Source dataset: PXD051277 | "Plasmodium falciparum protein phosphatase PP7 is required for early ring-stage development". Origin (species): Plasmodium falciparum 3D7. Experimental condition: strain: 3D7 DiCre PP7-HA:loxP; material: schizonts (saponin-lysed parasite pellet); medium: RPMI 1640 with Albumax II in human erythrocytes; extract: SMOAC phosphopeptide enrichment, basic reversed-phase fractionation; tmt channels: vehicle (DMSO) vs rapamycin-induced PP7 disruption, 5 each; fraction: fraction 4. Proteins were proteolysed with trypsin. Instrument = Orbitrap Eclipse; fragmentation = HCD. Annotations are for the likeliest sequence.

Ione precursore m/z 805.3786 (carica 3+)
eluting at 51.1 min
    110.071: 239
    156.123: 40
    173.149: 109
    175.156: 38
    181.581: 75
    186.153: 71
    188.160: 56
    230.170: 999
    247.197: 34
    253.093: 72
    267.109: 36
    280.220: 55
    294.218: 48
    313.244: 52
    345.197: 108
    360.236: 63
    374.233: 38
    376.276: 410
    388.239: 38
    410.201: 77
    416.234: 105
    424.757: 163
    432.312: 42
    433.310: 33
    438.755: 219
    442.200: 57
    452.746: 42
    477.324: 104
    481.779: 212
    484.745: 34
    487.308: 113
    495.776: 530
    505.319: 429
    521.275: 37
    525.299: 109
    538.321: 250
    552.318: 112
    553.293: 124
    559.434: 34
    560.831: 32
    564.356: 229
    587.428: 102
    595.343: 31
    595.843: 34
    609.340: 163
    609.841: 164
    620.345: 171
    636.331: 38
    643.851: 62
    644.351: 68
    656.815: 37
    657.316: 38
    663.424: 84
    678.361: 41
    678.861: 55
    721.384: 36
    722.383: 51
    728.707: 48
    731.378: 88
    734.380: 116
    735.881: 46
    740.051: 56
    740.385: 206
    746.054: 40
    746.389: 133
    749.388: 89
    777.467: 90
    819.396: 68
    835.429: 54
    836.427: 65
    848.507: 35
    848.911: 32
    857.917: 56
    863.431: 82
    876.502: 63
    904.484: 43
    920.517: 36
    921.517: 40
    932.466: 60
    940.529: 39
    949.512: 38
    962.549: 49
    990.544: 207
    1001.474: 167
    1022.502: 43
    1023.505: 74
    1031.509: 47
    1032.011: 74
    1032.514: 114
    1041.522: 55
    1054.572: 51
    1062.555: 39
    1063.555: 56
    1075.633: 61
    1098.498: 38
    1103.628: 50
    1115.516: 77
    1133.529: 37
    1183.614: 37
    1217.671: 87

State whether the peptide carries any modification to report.
Yes, a TMT 6/10/11-plex tag on the N-terminus, oxidation on M4, phosphorylation on S6 and a TMT 6/10/11-plex tag on K16.

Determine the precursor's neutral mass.
2413.114 Da, where the mass equals 3 times (m/z − 1.00728).

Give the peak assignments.
* 230.17 = intact tag
* 376.28 = y(1)
* 110.07 = immonium H
* 564.36 = y(3)
* 553.29 = b(3)
* 525.30 = a(3)
* 345.20 = b(1)
* 416.23 = b(2)
* 477.32 = y(2)
* 777.47 = y(5)
* 663.42 = y(4)
* 442.20 = b(6)-H3PO4 2+
* 1054.57 = y(7)
* 940.53 = y(6)
* 636.33 = b(4)-CH4SO
* 388.24 = a(2)
* 1183.61 = y(8)
* 1133.53 = b(8)-H3PO4

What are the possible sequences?
(tmt)-DAHM(ox)NS(ph)LHENYNVSTK(tmt)
Chance of being right: 0.99
Other candidates: none

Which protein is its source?
Uncharacterized protein (PF3D7_1140400, Q8IHW1), residues 25 to 40.

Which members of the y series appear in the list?
y1, y2, y3, y4, y5, y6, y7 and y8.

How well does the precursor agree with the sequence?
The calculated m/z equals 805.3786; accordingly, the error equals 0.0 ppm.

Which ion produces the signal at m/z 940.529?
At m/z 940.529 the ion is y(6), which denotes the last 6 residues (YNVSTK), charge 1+.